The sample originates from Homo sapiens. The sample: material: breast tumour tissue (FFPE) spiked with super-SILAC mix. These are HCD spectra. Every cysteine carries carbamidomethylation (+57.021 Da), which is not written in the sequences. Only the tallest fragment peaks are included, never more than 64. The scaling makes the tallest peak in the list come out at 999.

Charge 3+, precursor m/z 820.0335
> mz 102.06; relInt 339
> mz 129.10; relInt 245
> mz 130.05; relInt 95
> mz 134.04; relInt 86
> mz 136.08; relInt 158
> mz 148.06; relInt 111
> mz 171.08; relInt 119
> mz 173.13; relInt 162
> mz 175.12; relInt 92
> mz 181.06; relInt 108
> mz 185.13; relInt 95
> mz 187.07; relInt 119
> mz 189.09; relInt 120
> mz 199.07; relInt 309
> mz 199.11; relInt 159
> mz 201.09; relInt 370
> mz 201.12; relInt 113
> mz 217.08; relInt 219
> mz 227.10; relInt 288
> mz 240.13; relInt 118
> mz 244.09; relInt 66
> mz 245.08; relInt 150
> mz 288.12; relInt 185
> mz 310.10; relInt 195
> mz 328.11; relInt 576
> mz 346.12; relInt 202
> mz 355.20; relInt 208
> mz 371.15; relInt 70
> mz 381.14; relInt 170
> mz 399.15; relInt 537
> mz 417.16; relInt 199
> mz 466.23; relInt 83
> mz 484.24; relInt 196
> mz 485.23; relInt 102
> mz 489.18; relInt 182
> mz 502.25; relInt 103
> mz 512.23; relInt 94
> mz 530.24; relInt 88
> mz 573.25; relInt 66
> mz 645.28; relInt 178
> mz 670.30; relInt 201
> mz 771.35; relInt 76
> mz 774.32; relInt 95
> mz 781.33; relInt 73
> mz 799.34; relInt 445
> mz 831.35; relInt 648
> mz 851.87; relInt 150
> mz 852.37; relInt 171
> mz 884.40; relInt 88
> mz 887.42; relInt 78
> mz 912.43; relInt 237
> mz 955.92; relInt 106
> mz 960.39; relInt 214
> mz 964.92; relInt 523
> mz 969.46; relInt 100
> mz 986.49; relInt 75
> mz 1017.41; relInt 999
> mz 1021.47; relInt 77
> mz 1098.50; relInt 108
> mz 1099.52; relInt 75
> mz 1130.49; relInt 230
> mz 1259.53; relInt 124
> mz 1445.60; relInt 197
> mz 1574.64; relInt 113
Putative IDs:
- ESEALPEKEGEELGEGERPEED [very high]
Modified residues: none | Elemental formula: C100H156N26O46 | Intensity explained: 73% | Bond coverage: 17 of 21 | Protein: Caveolae-associated protein 1 (CAVIN1, Q6NZI2) | Position in protein: 174-195 | Species: Homo sapiens
Assigned peaks: y1 = 134.04 | y4 = 489.18 | y5 = 645.28 | y6 = 774.32 | y7 = 831.35 | y8 = 960.39 | y9 = 1017.41 | y10 = 1130.49 | y11 = 1259.53 | y13 = 1445.60 | y14 = 1574.64 | y15 2+ = 851.87 | y17 2+ = 964.92 | y18 2+ = 1021.47 | b2 = 217.08 | b3 = 346.12 | b4 = 417.16 | b5 = 530.24 | b20 2+ = 1098.50 | y2-H2O = 245.08 | y17-H2O 2+ = 955.92 | b2-H2O = 199.07 | b3-H2O = 328.11 | b4-H2O = 399.15 | b5-H2O = 512.23 | a1 = 102.06 | a2 = 189.09 | a5 = 502.25 | internal AL = 185.13 | internal EG = 187.07 | internal PE-CO = 199.11 | internal EA = 201.09 | internal PE = 227.10 | internal GEG = 244.09 | internal SEA = 288.12 | internal PEK = 355.20 | internal PEKE = 484.24 | internal PEKEGE = 670.30 | y15 2+ isotope = 852.37